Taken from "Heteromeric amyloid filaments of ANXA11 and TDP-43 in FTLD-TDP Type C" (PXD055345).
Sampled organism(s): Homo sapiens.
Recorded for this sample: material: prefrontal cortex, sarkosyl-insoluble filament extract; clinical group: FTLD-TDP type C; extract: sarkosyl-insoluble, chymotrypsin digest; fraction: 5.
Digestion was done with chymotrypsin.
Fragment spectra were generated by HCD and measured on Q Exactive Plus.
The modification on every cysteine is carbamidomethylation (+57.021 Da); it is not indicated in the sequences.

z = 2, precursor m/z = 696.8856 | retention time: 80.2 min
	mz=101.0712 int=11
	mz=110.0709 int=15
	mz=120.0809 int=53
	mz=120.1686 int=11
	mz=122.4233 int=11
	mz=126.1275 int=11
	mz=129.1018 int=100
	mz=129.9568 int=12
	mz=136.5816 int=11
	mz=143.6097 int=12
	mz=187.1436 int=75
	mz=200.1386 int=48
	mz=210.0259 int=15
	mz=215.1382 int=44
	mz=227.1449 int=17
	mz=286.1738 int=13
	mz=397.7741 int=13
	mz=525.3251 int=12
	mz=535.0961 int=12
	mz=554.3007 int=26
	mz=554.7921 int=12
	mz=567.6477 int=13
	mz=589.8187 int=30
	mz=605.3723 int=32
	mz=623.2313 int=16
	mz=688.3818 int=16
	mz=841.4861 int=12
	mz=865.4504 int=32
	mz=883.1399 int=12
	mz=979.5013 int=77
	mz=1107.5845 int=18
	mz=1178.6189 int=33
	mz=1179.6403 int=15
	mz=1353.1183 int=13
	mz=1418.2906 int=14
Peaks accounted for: 120.0809: imm. F; 187.1436: a2; 200.1386: int AK; 215.1382: b2; 286.1738: b3; 554.3007: y9(2+); 589.8187: y10(2+); 605.3723: y5; 688.3818: precursor-NH3(2+); 865.4504: y7; 979.5013: y8; 1107.5845: y9; 1178.6189: y10
Leading candidate: TLAKNMEVRAIF (fairly high)
Elemental formula: C62H105N17O17S; Monoisotopic mass: 1391.7595 Da; Precursor error: -2.1 ppm; Backbone bonds with an ion: 5 of 11; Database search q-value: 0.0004; Protein: 2',3'-cyclic-nucleotide 3'-phosphodiesterase (CNP, P09543); Protein positions: 383-394; Protein's organism: Homo sapiens; Measured neutral mass: 1391.757 Da